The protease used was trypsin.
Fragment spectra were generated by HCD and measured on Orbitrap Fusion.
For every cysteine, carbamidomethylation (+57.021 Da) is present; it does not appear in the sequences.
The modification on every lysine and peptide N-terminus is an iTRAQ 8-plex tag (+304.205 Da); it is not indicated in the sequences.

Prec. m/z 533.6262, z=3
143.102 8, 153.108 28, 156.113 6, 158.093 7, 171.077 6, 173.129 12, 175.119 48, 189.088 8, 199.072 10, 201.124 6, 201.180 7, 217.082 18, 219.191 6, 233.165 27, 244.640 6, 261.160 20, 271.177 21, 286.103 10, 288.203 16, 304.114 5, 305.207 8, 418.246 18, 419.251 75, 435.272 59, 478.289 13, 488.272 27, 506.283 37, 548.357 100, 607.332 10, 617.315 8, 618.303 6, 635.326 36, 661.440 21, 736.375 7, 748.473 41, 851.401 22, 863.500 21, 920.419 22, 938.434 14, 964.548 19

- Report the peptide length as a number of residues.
  Residues: 11.

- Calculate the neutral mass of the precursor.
  The expression (m/z − 1.00728) × 3 evaluates to 1597.857 Da.

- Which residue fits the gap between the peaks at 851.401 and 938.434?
  Measured gap 87.033 versus residue mass 87.032: a match to serine (S).

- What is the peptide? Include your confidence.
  {"NSETDSIIFIR": "99%"}

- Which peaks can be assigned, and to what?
  - 175.12: y(1)
- 288.20: y(2)
- 435.27: y(3)
- 548.36: y(4)
- 661.44: y(5)
- 748.47: y(6)
- 863.50: y(7)
- 964.55: y(8)
- 506.28: b(2)
- 635.33: b(3)
- 736.38: b(4)
- 851.40: b(5)
- 938.43: b(6)
- 158.09: y(1)-17
- 271.18: y(2)-17
- 418.25: y(3)-17
- 488.27: b(2)-18
- 617.32: b(3)-18
- 618.30: b(3)-17
- 920.42: b(6)-18
- 478.29: a(2)
- 607.33: a(3)
- 173.13: internal SI-28
- 189.09: internal SE-28
- 199.07: internal SE-18
- 201.12: internal SI
- 217.08: internal SE
- 233.17: internal IF-28
- 261.16: internal IF
- 286.10: internal TDS-18
- 304.11: internal TDS

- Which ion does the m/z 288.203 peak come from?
  At m/z 288.203: y(2), corresponding to the last 2 residues (IR), charge 1+.

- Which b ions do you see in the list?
  b2, b3, b4, b5 and b6.

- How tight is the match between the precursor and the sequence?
  Using the theoretical m/z of 533.6279, one obtains an error of -3.2 ppm.